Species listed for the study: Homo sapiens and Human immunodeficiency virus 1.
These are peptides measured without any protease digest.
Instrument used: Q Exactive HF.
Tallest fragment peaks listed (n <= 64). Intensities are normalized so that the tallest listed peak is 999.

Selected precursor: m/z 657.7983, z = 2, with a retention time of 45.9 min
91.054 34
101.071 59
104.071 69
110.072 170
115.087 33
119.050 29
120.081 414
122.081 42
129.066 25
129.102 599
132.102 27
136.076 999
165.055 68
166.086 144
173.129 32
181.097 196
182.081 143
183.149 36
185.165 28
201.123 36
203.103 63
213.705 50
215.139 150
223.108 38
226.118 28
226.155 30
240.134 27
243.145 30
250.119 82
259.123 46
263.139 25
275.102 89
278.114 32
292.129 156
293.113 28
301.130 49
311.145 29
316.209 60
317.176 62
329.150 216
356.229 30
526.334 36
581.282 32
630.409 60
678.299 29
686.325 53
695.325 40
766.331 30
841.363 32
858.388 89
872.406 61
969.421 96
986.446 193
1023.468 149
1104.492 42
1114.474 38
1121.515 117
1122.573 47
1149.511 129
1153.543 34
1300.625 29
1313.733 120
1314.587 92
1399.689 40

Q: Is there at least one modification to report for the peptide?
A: Negative.

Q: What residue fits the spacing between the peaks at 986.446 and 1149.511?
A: Observed 163.065, residue mass 163.063, matched to tyrosine (Y).

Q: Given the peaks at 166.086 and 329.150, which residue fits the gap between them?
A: Peak-to-peak difference 163.064; matches tyrosine (Y), residue mass 163.063.

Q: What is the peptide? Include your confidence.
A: YQKEHWNYF, 99%

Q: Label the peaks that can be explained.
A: 136.08 (Imm-Y); 120.08 (Imm-F); 329.15 (y2); 986.45 (b7); 110.07 (Imm-H); 292.13 (b2); 1023.47 (y7); 166.09 (y1); 1149.51 (b8); 1121.52 (a8); 969.42 (b7-NH3); 1314.59 (precursor); 275.10 (b2-NH3); 250.12 (NY-CO internal); 872.41 (b6); 101.07 (Imm-Q); 686.33 (b5); 301.13 (WN internal); 278.11 (NY internal); 581.28 (KEHW internal); 766.33 (y5)

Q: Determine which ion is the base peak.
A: For m/z 136.076, the assignment is Imm-Y: the immonium ion of tyrosine.

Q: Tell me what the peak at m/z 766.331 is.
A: m/z 766.331, ion y5, the last 5 residues (HWNYF), charge 1+.

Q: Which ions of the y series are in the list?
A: y1, y2, y5 and y7.

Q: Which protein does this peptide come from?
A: Signal-induced proliferation-associated 1-like protein 1 (SIPA1L1, O43166, Homo sapiens), residues 497 to 505.